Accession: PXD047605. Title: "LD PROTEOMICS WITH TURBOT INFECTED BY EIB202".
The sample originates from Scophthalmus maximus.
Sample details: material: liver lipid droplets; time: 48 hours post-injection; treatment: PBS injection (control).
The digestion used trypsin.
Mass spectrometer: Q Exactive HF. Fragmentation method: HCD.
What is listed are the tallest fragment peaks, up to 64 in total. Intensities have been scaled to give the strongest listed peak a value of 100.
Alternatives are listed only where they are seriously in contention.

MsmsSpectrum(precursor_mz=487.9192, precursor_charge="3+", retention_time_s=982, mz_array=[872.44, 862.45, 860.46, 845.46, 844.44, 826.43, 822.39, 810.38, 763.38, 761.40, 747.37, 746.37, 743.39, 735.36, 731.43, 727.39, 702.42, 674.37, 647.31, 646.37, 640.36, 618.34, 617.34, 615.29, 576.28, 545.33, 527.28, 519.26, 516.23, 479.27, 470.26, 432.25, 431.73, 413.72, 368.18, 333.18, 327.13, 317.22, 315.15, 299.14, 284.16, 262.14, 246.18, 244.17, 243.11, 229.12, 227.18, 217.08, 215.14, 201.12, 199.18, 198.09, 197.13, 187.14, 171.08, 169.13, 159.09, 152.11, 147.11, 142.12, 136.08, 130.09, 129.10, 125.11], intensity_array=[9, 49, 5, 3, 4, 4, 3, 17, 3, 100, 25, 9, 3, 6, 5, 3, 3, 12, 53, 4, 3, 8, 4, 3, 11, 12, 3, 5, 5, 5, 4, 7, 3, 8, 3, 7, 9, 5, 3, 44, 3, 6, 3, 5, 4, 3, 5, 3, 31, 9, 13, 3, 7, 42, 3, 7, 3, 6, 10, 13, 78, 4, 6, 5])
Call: RPC[Carbamidomethyl]LLSPYHYR
Reliability: 90%
Modified residues: carbamidomethylation on C3
Formula: C66H100N20O16S
Monoisotopic mass: 1460.7347 Da
Precursor mass error: +0.7 ppm
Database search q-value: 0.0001
Neutral mass: 1460.736 Da
Residues the ladder does not order: R1-L4, P7-R11
Ion assignments:
735.36	y5
368.18	y5²⁺
822.39	y6
527.28	b4
640.36	b5
727.39	b6
136.08	imm. Y
Likely also present: YYAGWADK [z=2] - y1 147.11, y2 262.14, b2 327.13, y3 333.18, y4 519.26, y5 576.28, y6 647.31, y7 810.38